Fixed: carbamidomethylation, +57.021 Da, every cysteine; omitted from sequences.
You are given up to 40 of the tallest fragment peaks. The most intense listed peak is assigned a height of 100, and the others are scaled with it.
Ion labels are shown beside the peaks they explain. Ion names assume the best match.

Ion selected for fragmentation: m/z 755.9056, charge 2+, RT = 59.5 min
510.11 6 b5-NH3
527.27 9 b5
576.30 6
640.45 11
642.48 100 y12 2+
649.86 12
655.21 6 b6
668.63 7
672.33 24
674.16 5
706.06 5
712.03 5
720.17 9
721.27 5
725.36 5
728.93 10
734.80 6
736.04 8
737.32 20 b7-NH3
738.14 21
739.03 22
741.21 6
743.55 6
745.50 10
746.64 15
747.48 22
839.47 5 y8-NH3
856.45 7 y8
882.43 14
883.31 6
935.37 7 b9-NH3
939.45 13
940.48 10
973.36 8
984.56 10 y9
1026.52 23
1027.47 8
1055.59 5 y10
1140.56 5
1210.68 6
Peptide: INPMAQVPTIVDGR [strong, 90%]
PTMs: none; Calculated mass: 1509.7973 Da; Precursor mass error: -0.5 ppm; Explained intensity: 36%; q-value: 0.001; Order not shown by the fragments: I1-N2, P3-M4, V7-R14

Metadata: Cleavage enzyme: trypsin. Dissociation method: CID. Fragments were measured at unit resolution, so match them within 0.5 m/z.